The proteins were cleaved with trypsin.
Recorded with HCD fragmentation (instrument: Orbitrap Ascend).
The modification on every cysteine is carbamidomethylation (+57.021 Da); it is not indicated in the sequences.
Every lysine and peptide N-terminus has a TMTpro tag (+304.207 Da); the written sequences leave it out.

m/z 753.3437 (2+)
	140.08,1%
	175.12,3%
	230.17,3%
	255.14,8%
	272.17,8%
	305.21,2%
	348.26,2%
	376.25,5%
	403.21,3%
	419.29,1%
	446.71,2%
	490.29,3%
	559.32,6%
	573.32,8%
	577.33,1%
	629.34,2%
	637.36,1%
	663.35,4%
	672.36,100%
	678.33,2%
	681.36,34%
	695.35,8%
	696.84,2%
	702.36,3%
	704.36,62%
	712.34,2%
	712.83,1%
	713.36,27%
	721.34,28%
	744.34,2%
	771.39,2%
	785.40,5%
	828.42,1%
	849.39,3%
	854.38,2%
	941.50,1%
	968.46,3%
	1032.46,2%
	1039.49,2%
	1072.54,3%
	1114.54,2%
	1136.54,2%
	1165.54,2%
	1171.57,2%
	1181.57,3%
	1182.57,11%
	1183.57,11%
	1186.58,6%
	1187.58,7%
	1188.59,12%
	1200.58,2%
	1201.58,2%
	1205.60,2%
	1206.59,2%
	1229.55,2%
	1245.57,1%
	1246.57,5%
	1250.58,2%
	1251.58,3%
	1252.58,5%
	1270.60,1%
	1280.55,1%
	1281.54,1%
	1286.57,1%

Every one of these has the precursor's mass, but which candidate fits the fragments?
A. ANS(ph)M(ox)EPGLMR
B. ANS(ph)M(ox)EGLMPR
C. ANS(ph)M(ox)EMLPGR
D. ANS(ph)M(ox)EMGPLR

B.

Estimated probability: 0.99
Annotated peaks: y_1 at 175.12, y_2-NH3 at 255.14, y_2 at 272.17, cleaved tag at 305.21, a_1 at 348.26, b_1 at 376.25, y_3 at 403.21, b_2 at 490.29, b_3-H3PO4 at 559.32, y_5 at 573.32, y_6 at 702.36, prec-H3PO4^2+ at 704.36, prec-CH4SO^2+ at 721.34, prec-H2O^2+ at 744.34, y_7-CH4SO at 785.40, y_7 at 849.39, y_9-H3PO4 at 1032.46, b_8-H3PO4 at 1136.54